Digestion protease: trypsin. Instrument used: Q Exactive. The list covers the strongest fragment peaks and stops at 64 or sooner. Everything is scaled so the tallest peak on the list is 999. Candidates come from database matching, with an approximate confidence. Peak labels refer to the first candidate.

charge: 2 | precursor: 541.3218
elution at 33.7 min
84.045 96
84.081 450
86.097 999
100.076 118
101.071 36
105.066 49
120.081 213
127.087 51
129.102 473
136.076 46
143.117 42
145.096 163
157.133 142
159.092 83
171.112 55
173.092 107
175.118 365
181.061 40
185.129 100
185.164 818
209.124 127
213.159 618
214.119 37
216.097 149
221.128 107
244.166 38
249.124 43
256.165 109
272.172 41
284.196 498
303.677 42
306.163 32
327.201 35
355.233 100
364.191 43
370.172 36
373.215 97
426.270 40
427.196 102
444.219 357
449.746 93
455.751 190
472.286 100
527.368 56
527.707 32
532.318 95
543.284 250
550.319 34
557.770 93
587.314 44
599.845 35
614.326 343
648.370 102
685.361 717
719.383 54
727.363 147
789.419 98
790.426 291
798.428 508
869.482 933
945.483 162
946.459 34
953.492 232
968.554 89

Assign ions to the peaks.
[(86.097, "imm(L/I)"), (143.117, "internal VA-CO"), (157.133, "internal AI-CO"), (171.112, "internal VA"), (175.118, "y1"), (185.129, "internal AI"), (185.164, "a2"), (213.159, "b2"), (256.165, "internal AIA"), (284.196, "b3"), (327.201, "internal AIAA"), (355.233, "internal VAIA"), (370.172, "y3-NH3"), (427.196, "y4-NH3"), (444.219, "y4"), (532.318, "prec-H2O++"), (543.284, "y5"), (614.326, "y6"), (685.361, "y7"), (869.482, "y9"), (968.554, "y10")]

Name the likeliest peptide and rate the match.
1) IVAIAAVGPDR	0.99

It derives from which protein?
Alpha-2-macroglobulin (WT26_26660, A0A1B4PZZ8, Burkholderia cepacia), residues 1337 to 1347 (not unique: other genes encoding it, 22).